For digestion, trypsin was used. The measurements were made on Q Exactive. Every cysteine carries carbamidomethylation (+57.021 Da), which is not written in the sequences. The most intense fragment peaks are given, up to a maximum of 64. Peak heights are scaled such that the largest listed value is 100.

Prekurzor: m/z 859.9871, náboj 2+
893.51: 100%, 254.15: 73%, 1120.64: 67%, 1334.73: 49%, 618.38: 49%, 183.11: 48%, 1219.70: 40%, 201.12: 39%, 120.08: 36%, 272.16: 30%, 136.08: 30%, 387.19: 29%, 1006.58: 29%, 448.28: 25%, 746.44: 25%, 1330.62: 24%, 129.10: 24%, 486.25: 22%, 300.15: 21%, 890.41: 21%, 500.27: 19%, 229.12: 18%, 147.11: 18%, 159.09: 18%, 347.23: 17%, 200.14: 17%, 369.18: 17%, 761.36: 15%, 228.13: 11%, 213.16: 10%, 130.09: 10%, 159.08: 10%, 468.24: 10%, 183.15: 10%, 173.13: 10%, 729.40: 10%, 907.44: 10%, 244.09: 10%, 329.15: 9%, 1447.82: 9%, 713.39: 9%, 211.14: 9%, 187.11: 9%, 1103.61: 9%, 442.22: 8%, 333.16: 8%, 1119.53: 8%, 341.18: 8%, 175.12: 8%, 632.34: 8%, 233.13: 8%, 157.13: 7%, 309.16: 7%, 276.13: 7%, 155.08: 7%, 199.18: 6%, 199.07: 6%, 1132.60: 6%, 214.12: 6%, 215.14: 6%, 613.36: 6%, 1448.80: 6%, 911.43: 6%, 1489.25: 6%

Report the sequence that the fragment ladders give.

For the precursor at m/z 859.9871 in charge state 2+, the neutral mass is 1717.960 Da.

From the C-terminus, the y series, with water plus one proton (19.018) as its origin:
y1 147.11: +128.09 = K
y3 347.23: +200.12 = maybe L/I + S, or T + V; order not shown
y4 448.28: +101.05 = T
y6 618.38: +170.10 = maybe A + V, or G + L/I; order not shown
y7 746.44: +128.06 = Q
y8 893.51: +147.07 = F
y9 1006.58: +113.07 = L/I
y10 1120.64: +114.06 = N
y11 1219.70: +99.06 = V
y12 1334.73: +115.03 = D
y13 1447.82: +113.09 = L/I
Remainder from the last y ion to MH+: 271.15 = maybe D + R; order not shown

b ladder as read from the N-terminus, with a proton (1.007) as the base:
b2 201.12: +200.11 = maybe L/I + S, or T + V; order not shown
b3 272.16: +71.04 = A
b5 500.27: +228.11 = maybe D + L/I, or E + V, or M + P; order not shown

Reading, N- to C-terminus: <gap 200.11>ALDVNLFQ<gap 170.10>T<gap 200.12>K (unresolved stretches are given as masses). Any L could be I.

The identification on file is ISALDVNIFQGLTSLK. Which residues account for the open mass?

200.11 = IS (calculated 200.116)
170.10 = GL (calculated 170.106)
200.12 = SL (calculated 200.116)
Whole peptide: calculated 1717.961 Da, measured 1717.960.

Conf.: confident
Annotated peaks: 120.08 -> Imm-F | 129.10 -> y1-H2O | 130.09 -> y1-NH3 | 147.11 -> y1 | 159.08 -> SA internal | 173.13 -> a2 | 183.11 -> b2-H2O | 200.14 -> NI-CO internal | 201.12 -> b2 | 214.12 -> VN internal | 215.14 -> LT internal | 228.13 -> NI internal | 229.12 -> LD internal | 254.15 -> b3-H2O | 272.16 -> b3 | 276.13 -> FQ internal | 300.15 -> ALD internal | 329.15 -> DVN internal | 333.16 -> FQG internal | 347.23 -> y3 | 387.19 -> SALD internal | 448.28 -> y4 | 500.27 -> b5 | 618.38 -> y6 | 746.44 -> y7 | 893.51 -> y8 | 1006.58 -> y9 | 1103.61 -> y10-NH3 | 1120.64 -> y10 | 1219.70 -> y11 | 1334.73 -> y12 | 1447.82 -> y13